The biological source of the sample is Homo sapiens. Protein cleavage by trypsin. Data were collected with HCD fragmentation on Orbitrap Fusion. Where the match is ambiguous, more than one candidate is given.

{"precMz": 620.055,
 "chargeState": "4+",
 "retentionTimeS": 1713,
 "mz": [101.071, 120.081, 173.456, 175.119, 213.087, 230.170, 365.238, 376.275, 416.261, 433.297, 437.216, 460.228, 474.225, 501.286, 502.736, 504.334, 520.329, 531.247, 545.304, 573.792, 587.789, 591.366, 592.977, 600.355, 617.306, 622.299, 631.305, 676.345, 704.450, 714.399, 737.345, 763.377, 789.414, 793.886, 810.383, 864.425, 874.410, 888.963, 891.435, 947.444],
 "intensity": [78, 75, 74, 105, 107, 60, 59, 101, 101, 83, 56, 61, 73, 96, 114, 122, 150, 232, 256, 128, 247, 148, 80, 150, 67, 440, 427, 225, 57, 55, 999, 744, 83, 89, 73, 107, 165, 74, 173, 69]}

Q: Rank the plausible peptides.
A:
* (+229.16)-IFC(+57.02)C(+57.02)HGGLSPDLQSMEQIR (prob. 0.99)

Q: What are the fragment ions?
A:
* 101.071 = immonium Q
* 120.081 = immonium F
* 175.119 = y1
* 213.087 = int(PD)
* 230.170 = whole tag
* 416.261 = y3
* 437.216 = y7-H2O^2
* 474.225 = b5^2
* 502.736 = b6^2
* 531.247 = b7^2
* 545.304 = y4
* 587.789 = b8^2
* 622.299 = b9-H2O^2
* 631.305 = b9^2
* 676.345 = y5
* 737.345 = b11^2
* 763.377 = y6
* 793.886 = b12^2
* 810.383 = b4
* 874.410 = y7-NH3
* 891.435 = y7
* 947.444 = b5

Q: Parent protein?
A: Serine/threonine-protein phosphatase PP1-alpha catalytic subunit (PPP1CA, P62136), residues 169 to 187; it is shared, with other genes numbering 2.